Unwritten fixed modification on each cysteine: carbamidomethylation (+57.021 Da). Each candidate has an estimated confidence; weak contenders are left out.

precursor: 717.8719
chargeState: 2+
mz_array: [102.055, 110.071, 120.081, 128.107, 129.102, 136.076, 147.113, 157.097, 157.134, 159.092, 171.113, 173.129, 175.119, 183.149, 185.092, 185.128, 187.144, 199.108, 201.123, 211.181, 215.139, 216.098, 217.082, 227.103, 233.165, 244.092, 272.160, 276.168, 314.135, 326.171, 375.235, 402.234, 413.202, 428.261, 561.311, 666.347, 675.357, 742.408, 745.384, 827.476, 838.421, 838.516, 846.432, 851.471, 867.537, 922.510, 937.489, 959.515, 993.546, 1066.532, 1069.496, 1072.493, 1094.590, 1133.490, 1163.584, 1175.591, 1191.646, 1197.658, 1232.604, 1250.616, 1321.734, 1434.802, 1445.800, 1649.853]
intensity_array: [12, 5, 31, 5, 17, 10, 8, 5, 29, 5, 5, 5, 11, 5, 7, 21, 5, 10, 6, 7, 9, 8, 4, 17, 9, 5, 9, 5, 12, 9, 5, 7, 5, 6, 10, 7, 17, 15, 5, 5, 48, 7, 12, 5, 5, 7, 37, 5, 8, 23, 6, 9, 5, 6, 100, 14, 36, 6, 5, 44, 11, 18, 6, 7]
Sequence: AISPEVYNWVTR (0.99)
Modified residues: none; Formula: C66H99N17O19; Precursor error: -0.7 ppm; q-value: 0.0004; Residues whose order the peaks leave open: A1-I2
Annotated peaks: 1163.584 is y9+ | 838.421 is y6+ | 1250.616 is y10+ | 937.489 is y7+ | 157.134 is a2+ | 1066.532 is y8+ | 185.128 is b2+ | 227.103 is internal PE | 675.357 is y5+ | 102.055 is imm E | 314.135 is internal SPE | 175.119 is y1+ | 136.076 is imm Y | 199.108 is internal PE-CO | 561.311 is y4+ | 326.171 is internal PEV | 272.160 is b3+ | 185.092 is internal SP | 201.123 is internal IS | 157.097 is internal SP-CO | 375.235 is y3+ | 173.129 is internal IS-CO | 413.202 is internal SPEV | 276.168 is y2+ | 1232.604 is y10-H2O+ | 159.092 is imm W

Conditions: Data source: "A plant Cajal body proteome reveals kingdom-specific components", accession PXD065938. The sample was obtained from Nicotiana benthamiana. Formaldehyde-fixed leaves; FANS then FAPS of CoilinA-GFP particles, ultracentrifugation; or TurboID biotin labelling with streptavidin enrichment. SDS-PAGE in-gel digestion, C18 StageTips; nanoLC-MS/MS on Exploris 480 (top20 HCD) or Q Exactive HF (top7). Proteins were cut into peptides with trypsin. Fragment peaks have been charge-reduced to 1+ wherever their charge could be determined.